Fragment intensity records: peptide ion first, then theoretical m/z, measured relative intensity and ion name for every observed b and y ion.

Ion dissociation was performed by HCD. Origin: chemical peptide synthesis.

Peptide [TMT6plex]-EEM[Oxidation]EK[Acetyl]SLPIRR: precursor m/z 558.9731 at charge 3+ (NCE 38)
166.114 2 y2++
175.119 100 y1
271.182 26 y4++
327.724 10 y5++
331.220 13 y2
359.213 13 b1
371.240 6 y6++
444.304 2 y3
456.293 34 y7++
467.723 2 b5++
488.255 20 b2
511.239 2 b6++
520.814 7 y8++
541.357 35 y4
635.291 3 b3
654.441 3 y5
764.333 6 b4
1021.471 2 b6

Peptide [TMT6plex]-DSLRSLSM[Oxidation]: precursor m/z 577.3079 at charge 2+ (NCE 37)
166.053 3 y1
253.085 3 y2
345.197 5 b1
351.211 5 b4++
394.727 2 b5++
432.229 3 b2
451.269 1 b6++
494.785 4 b7++
545.313 100 b3

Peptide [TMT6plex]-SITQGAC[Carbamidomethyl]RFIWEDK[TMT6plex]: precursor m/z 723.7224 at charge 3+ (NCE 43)
317.202 67 b1
376.276 100 y1
430.286 31 b2
491.303 24 y2
531.334 21 b3
552.295 12 b8++
611.843 7 y7++
620.345 23 y3
625.829 3 b9++
659.393 16 b4
682.371 3 b10++
716.414 21 b5
727.377 1 y9++
755.887 2 y10++
775.411 2 b11++
787.451 18 b6
806.425 23 y4
819.917 2 y11++
839.932 2 b12++
870.440 4 y12++
897.446 8 b13++
919.509 8 y5
926.982 1 y13++
947.482 5 b7
1066.577 4 y6

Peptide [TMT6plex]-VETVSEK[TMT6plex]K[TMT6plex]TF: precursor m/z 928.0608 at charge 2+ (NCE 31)
329.239 44 b1
458.281 48 b2
559.329 40 b3
599.366 10 y6++
624.392 20 y3
658.397 43 b4
699.424 23 y8++
745.429 13 b5
763.945 29 y9++
794.997 100 b8++
845.521 80 b9++
874.472 36 b6
981.650 46 y4
1110.692 18 y5
1197.724 97 y6
1231.730 28 b7
1296.793 38 y7
1397.840 54 y8
1526.883 85 y9

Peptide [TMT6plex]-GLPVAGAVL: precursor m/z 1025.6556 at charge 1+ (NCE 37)
231.170 2 y2
287.192 63 b1
400.276 100 b2
497.328 15 b3
596.397 25 b4
626.387 2 y7
667.434 12 b5
724.456 16 b6
795.493 12 b7
894.561 3 b8

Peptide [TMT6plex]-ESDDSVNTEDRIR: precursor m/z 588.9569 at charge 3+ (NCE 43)
175.119 55 y1
222.656 55 y3++
280.169 19 y4++
288.203 19 y2
344.690 2 y5++
359.213 18 b1
395.214 7 y6++
444.304 17 y3
446.245 11 b2
452.236 8 y7++
501.770 5 y8++
545.286 41 y9++
559.331 3 y4
561.272 42 b3
602.799 17 y10++
660.313 2 y11++
676.299 100 b4
688.374 2 y5
703.829 7 y12++
739.334 6 b11++
763.331 58 b5
789.421 3 y6
795.876 4 b12++
862.399 10 b6
903.464 3 y7
976.442 5 b7
1321.559 2 b10

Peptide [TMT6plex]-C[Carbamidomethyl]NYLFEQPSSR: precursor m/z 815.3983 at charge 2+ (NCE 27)
175.119 37 y1
262.151 7 y2
349.183 2 y3
390.201 49 b1
446.236 56 y4
504.244 30 b2
574.294 100 y5
667.307 42 b3
703.337 19 y6
780.391 65 b4
850.405 35 y7
927.460 37 b5
963.489 23 y8
1056.502 72 b6
1184.561 56 b7
1240.596 23 y10
1455.678 5 b10

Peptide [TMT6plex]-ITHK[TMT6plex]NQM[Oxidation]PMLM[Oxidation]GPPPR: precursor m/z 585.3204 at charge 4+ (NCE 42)
175.119 30 y1
233.642 7 y4++
272.172 16 y2
291.184 15 b3++
313.544 10 b4+++
343.254 13 b1
351.559 51 b5+++
369.224 25 y3
394.245 100 b6+++
443.257 68 b7+++
444.302 16 b2
466.277 33 y4
469.813 24 b4++
475.608 11 b8+++
506.259 6 y9++
519.288 3 b9+++
523.299 51 y5
526.834 50 b5++
581.361 5 b3
590.864 54 b6++
664.381 22 b7++
670.334 12 y6
778.428 5 b9++
783.418 7 y7

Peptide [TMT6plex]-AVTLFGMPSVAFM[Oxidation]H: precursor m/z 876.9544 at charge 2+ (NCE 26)
156.077 74 y1
301.207 8 b1
303.112 45 y2
400.276 16 b2
450.181 32 y3
501.323 10 b3
521.218 37 y4
614.407 20 b4
620.286 7 y5
707.318 3 y6
761.476 23 b5
804.371 39 y7
818.497 26 b6
935.411 3 y8
949.538 100 b7
992.433 10 y9
1133.623 11 b9
1139.501 7 y10
1232.691 21 b10
1252.585 3 y11
1303.728 32 b11
1353.633 5 y12
1450.797 26 b12
1452.701 2 y13
1597.832 18 b13

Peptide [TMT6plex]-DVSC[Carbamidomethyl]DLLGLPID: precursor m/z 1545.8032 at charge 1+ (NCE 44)
247.129 1 y2
344.182 2 y3
345.197 77 b1
444.266 22 b2
531.298 15 b3
691.328 8 b4
806.355 100 b5
919.439 13 b6
1032.523 4 b7
1089.545 3 b8

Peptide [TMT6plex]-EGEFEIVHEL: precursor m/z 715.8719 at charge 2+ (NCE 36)
261.145 1 y2
359.213 5 b1
398.203 37 y3
416.234 1 b2
497.272 4 y4
545.277 16 b3
585.803 12 b8++
650.325 10 b9++
692.345 17 b4
821.388 100 b5
934.472 73 b6
1015.509 1 y8
1033.540 57 b7

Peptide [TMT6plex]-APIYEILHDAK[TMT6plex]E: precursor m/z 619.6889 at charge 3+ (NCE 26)
301.207 11 b1
414.724 100 y5++
471.266 37 y6++
505.318 16 y2
511.344 11 b3
527.808 21 y7++
576.355 42 y3
583.842 53 b8++
641.356 68 b9++
674.407 5 b4
676.874 21 b10++
691.382 79 y4
778.930 16 y11++
803.450 47 b5
828.441 68 y5
916.534 42 b6
941.525 16 y6
1029.618 53 b7